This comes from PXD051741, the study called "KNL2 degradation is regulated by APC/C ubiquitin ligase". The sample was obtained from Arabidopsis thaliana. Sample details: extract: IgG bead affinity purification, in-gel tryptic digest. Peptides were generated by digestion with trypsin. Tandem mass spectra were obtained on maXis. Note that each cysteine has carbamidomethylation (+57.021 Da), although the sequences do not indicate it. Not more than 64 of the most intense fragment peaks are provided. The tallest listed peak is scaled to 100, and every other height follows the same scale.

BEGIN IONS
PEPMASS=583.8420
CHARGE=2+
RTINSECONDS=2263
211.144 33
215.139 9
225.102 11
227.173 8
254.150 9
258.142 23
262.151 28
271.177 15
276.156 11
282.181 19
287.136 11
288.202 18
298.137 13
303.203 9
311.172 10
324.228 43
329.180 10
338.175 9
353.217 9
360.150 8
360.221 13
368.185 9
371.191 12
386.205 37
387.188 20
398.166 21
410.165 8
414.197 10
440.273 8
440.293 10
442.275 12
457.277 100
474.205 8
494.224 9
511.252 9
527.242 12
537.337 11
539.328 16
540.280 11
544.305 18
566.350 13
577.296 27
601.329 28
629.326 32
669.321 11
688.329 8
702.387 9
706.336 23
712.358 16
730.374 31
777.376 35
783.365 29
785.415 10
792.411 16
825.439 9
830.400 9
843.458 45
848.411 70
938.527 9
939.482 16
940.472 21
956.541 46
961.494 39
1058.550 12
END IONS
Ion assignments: y(3) +VGK = 303.203; y(4) +G = 360.221; y(5) +P = 457.277; y(6) +S = 544.305; y(7) +G = 601.329; y(8) +E = 730.374; y(9) +L = 843.458; y(10) +L = 956.541; b(2) +PI = 211.144; b(3) +L = 324.228; b(5) +LE = 566.350; y(8)-H2O = 712.358; y(9)-H2O = 825.439; y(10)-H2O = 938.527; int(PGV) = 254.150; int(PGVG) = 311.172; int(LEGS) = 387.188
Rank 1: PILLEGSPGVGK
Conf.: 99%
Elemental formula: C53H91N13O16 | Theoretical neutral mass: 1165.6707 Da | Precursor error: -1.1 ppm | Intensity explained: 37% | Bonds covered: 8 of 11 | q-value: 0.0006